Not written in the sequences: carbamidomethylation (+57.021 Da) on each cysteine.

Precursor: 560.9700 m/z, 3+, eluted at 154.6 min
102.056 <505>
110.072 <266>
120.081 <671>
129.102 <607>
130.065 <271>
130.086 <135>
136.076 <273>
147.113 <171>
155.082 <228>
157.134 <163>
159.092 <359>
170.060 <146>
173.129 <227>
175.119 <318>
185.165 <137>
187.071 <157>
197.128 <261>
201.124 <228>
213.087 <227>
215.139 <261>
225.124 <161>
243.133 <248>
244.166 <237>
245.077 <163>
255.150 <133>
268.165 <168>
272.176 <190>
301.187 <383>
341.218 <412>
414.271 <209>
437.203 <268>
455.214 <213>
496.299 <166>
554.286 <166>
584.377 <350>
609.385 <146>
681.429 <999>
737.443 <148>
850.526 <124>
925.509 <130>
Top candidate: ELETVLADEPGLLGPK, strong, 90%
PTMs: none
Molecular formula: C75H125N17O26
Calculated mass: 1679.8982 Da
Intensity explained: 59%
From protein: Nck-associated protein 1-like (NCKAP1L, P55160)
Residues: 350-365
Organism: Homo sapiens
Fragment annotation: 147.11 (y(1)), 244.17 (y(2)), 301.19 (y(3)), 414.27 (y(4)), 584.38 (y(6)), 681.43 (y(7)), 341.22 (y(7)++), 243.13 (b(2)), 129.10 (y(1)-H2O), 130.09 (y(1)-NH3), 225.12 (b(2)-H2O), 455.21 (b(4)-H2O), 554.29 (b(5)-H2O), 102.06 (a(1)), 215.14 (a(2)), 155.08 (int. PG), 173.13 (int. TV-CO), 187.07 (int. AD), 201.12 (int. TV), 245.08 (int. DE), 268.17 (int. PGL)

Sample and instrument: Species sampled: Homo sapiens. Sample conditions: material: peripheral blood mononuclear cells; treatment: untreated control; extract: nuclear proteins; method: Q Exactive LC-MS/MS. Digestion of the proteins employed trypsin. MS2 fragmentation method: HCD.